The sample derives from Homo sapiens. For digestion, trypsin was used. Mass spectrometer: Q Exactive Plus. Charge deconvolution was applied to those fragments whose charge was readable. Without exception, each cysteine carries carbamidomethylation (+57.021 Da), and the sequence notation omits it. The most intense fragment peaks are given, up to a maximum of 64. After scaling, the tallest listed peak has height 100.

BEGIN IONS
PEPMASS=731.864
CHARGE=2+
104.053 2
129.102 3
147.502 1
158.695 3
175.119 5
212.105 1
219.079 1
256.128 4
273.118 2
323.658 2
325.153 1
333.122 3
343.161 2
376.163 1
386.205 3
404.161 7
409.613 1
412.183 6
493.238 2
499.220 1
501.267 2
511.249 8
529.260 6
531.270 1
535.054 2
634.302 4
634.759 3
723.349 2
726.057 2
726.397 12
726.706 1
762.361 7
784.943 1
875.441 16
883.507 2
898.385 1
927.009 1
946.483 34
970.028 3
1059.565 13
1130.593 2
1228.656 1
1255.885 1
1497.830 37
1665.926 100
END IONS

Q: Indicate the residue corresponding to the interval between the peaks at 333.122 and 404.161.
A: Observed 71.039, residue mass 71.037, matched to alanine (A).

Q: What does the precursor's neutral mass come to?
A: (m/z − 1.00728) × 2 = 1461.713 Da.

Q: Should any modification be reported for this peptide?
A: Nope.

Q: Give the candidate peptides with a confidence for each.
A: MSNALAIQVDSEGK (prob. 99%)

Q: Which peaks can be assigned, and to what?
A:
104.053  M immonium
129.102  y(1)-H2O+
219.079  b(2)+
273.118  int. SNA
333.122  b(3)+
343.161  int. QVD
376.163  a(4)+
386.205  int. SNAL
404.161  b(4)+
634.302  y(6)+
723.349  precursor-NH3++
762.361  y(7)+
875.441  y(8)+
946.483  y(9)+
1059.565  y(10)+
1130.593  y(11)+

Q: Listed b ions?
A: b2, b3 and b4.

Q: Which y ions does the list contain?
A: y6, y7, y8, y9, y10 and y11.